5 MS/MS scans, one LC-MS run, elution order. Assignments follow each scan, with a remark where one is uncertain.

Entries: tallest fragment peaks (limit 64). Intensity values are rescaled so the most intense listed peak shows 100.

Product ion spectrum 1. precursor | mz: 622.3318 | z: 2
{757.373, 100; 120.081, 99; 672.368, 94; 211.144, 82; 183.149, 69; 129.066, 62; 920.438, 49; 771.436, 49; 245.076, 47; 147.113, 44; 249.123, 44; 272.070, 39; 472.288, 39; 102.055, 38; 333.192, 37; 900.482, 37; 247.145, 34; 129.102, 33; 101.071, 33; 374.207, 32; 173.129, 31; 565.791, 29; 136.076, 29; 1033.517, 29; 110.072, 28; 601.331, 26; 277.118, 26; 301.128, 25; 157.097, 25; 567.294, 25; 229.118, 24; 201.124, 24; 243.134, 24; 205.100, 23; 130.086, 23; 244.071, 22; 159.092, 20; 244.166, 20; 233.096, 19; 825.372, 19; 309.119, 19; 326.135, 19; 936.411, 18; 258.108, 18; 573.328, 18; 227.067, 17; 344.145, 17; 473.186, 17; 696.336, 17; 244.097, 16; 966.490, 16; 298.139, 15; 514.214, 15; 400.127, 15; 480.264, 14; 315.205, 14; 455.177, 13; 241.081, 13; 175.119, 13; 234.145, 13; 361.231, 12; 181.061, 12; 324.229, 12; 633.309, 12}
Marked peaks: -
Sequences that fit: not identified

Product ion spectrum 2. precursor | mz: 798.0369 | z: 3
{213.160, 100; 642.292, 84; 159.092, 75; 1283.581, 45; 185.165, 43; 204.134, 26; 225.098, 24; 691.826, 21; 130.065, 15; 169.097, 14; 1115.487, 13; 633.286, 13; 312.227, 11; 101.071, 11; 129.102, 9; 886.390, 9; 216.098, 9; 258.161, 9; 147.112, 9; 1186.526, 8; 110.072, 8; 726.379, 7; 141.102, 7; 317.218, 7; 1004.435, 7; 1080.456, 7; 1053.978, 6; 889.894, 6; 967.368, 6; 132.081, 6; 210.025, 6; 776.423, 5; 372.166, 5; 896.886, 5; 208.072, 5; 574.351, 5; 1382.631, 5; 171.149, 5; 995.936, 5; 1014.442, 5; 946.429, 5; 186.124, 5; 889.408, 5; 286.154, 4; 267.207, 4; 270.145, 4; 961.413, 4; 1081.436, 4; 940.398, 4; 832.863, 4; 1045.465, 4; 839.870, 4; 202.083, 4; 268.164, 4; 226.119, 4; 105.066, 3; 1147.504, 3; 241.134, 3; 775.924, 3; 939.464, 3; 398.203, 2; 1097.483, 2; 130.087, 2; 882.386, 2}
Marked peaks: -
Sequences that fit: unassigned

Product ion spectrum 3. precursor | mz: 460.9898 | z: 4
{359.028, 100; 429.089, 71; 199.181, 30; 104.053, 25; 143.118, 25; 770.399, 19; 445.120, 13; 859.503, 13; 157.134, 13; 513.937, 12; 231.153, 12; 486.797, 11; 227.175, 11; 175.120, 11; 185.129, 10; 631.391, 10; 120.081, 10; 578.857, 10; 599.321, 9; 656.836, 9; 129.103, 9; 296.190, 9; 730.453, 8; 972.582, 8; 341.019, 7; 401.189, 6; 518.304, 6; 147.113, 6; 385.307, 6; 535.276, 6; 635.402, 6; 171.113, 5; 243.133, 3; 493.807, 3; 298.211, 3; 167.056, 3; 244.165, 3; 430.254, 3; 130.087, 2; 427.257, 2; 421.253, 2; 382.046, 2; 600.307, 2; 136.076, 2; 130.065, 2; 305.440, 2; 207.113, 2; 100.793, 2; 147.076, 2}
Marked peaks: y1 +R 175.120 | y4++ +IFR 296.190 | y8++ 535.276 | y9++ +K 599.321 | y10++ +D 656.836 | y13++ +GGL 770.399 | y13+++ 513.937 | imm M 104.053 | imm F 120.081
Sequences that fit:
#1 MGIGGLDKEFSDIFRR [0.90]
Modified residues: none
Formula: C81H129N23O24S
Matched intensity: 20%
Species: Homo sapiens
Order not fixed by the main ion series: M1-I3, G4-L6, E9-D12, I13-R15

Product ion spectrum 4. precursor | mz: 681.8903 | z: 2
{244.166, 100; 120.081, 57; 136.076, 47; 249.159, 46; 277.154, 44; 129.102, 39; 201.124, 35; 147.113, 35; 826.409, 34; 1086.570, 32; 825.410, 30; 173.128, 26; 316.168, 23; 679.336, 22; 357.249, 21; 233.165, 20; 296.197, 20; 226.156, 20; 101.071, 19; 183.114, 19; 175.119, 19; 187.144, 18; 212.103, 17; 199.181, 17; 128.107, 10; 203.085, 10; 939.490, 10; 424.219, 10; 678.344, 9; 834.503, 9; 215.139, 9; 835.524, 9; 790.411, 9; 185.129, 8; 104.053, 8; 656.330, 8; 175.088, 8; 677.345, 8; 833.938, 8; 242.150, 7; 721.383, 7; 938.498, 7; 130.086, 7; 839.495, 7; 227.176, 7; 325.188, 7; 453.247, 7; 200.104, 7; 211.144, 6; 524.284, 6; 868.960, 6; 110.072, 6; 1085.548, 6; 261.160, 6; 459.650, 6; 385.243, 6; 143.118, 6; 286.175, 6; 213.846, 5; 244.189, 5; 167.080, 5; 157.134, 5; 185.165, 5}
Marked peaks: -
Sequences that fit: unknown

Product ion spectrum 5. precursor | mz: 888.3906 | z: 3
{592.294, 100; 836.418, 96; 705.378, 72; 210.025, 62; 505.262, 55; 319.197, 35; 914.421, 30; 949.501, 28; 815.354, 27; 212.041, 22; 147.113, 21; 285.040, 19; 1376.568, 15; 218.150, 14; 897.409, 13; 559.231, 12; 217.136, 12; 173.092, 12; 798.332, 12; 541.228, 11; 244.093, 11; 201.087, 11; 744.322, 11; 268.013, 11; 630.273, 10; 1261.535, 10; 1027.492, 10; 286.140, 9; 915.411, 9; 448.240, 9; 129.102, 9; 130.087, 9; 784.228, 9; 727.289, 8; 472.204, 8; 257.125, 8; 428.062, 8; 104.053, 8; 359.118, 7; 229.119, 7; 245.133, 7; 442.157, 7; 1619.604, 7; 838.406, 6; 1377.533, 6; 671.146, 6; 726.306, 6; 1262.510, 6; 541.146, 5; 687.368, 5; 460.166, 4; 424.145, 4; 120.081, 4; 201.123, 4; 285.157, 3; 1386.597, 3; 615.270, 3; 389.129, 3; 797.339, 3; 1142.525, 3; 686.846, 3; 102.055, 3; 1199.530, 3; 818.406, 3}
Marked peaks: -
Sequences that fit: no peptide assigned

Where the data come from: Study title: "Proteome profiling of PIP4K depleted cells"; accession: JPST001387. organism=Homo sapiens. Conditions of this sample: strain: U2OS; material: cells. The digesting enzyme was trypsin. Tandem mass spectra were obtained on Q Exactive.